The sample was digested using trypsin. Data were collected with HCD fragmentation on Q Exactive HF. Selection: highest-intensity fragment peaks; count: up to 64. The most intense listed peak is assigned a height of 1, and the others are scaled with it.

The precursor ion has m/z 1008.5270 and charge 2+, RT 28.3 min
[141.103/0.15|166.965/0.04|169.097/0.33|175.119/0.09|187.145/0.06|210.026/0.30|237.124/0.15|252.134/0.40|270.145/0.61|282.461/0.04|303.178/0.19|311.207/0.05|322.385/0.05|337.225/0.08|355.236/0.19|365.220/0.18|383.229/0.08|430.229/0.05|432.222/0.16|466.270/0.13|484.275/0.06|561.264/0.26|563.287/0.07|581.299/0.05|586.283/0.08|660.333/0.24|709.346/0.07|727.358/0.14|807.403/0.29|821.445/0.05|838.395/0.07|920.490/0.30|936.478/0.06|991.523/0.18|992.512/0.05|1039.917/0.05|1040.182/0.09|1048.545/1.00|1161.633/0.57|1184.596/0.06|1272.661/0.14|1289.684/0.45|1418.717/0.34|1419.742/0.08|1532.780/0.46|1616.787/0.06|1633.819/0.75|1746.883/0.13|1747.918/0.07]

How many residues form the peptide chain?
A total of 18 residues.

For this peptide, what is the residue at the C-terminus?
Arginine (R).

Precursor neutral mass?
It is 2015.039 Da, since (m/z − 1.00728) × 2 gives that value.

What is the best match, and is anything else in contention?
1) PATITNEQLGALFVEEQR - 0.99

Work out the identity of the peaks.
y1 = 175.119, y2 = 303.178, y3 = 432.222, y4 = 561.264, y5 = 660.333, y6 = 807.403, y7 = 920.490, y8 = 991.523, y9 = 1048.545, y10 = 1161.633, y11 = 1289.684, y12 = 1418.717, y13 = 1532.780, y14 = 1633.819, b2 = 169.097, b3 = 270.145, b4 = 383.229, b5 = 484.275, b7 = 727.358, y11-NH3 = 1272.661, y14-NH3 = 1616.787, b3-H2O = 252.134, b4-H2O = 365.220, b5-H2O = 466.270, b6-NH3 = 581.299, b7-H2O = 709.346, b8-NH3 = 838.395, a2 = 141.103, a4 = 355.236, TITN internal = 430.229

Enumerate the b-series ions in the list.
b2, b3, b4, b5 and b7.